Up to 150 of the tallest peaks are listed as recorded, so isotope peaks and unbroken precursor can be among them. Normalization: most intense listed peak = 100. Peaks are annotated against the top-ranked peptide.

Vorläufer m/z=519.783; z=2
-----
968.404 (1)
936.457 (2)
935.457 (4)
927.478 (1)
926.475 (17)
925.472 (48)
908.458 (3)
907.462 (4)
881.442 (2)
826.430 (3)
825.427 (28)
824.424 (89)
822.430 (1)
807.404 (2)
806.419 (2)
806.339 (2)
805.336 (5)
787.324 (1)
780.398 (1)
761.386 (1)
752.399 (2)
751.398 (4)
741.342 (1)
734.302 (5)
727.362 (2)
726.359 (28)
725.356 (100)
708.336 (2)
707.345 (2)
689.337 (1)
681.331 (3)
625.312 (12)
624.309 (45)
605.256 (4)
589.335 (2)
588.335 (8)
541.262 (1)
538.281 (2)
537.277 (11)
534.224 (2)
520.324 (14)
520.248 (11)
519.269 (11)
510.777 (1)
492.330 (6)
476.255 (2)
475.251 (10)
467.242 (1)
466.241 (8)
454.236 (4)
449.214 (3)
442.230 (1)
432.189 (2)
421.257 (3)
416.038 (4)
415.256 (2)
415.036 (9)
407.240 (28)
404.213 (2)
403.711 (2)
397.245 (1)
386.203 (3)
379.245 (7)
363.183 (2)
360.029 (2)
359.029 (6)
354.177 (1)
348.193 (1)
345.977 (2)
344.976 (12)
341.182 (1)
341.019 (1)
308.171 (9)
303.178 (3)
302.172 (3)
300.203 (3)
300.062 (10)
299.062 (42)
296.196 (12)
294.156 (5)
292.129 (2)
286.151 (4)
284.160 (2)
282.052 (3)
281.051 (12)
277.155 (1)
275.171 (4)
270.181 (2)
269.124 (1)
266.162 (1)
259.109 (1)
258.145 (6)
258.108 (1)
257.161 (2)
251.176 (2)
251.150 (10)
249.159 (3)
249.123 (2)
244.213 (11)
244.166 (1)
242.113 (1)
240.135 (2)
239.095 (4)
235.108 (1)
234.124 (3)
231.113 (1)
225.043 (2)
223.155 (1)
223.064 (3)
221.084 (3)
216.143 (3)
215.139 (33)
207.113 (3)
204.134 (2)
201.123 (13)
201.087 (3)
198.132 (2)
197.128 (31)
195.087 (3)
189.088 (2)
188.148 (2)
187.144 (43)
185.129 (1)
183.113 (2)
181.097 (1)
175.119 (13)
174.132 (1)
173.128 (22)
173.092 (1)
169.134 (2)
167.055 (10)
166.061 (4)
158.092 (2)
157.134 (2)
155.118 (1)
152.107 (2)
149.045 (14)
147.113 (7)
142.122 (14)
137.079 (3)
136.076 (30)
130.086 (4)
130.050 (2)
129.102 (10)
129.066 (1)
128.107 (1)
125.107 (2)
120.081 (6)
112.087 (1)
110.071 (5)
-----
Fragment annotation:
y1: 175.119
y2: 303.178
y3: 466.241
y4: 537.277
y5: 624.309
y6: 725.356
y6^2: 363.183
y7: 824.424
y8: 925.472
b2: 215.139
b4: 415.256
y1-NH3: 158.092
y2-NH3: 286.151
y3-NH3: 449.214
y4-H2O: 519.269
y6-H2O: 707.345
y6-NH3: 708.336
y6-H2O^2: 354.177
y7-H2O: 806.419
y7-NH3: 807.404
y7-H2O^2: 403.711
y8-H2O: 907.462
y8-H2O^2: 454.236
b2-H2O: 197.128
b3-H2O: 296.196
b4-H2O: 397.245
a2: 187.144
p-H2O^2: 510.777
int. TV-CO: 173.128
int. TV-H2O: 183.113
int. TS: 189.088
int. TV: 201.123
int. AY-CO: 207.113
int. AY: 235.108
int. TVT-H2O: 284.160
int. YQ: 292.129
int. TVT: 302.172
imm R-NH3: 112.087
imm Y: 136.076
imm Y+i: 137.079
int. TV-CO+i: 174.132
a2+i: 188.148
b2-H2O+i: 198.132
b2+i: 216.143
y3+i: 467.242
y4+i: 538.281
y5+i: 625.312
y6+i: 726.359
y6+2i: 727.362
y7+i: 825.427
y7+2i: 826.430
y8-H2O+i: 908.458
y8+i: 926.475
y8+2i: 927.478
Putative peptide: ITVTSAYQR
Probability correct: 0.99
Close rivals: n/a
Formula: C45H75N13O15
Explained intensity: 61%
From protein: Enhancer binding protein-1 (EHI_121780, C4M5C4)
Residues: 288-296
Protein's organism: Entamoeba histolytica
Probably co-isolated: KM[+15.9949]EEAEAYLAEQK/3 at m/z 519.25, with y1 147.113, y2 275.171, y3 404.213, y4 475.251, b4 534.224, y5 588.335, b5 605.256, b6 734.302, y6 751.398, b7 805.336, y7 822.430, b8 968.404

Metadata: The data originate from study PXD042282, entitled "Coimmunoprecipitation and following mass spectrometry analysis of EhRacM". The sample under study is from Entamoeba histolytica HM-1:IMSS. The sample: strain: HM-1:IMSS; material: trophozoites; genotype: empty vector (pEhEx-HA mock); treatment: DSP crosslinking; medium: BIS medium; extract: anti-HA co-immunoprecipitation eluate. Cleavage enzyme: trypsin. The measurements were made on Orbitrap Fusion Lumos.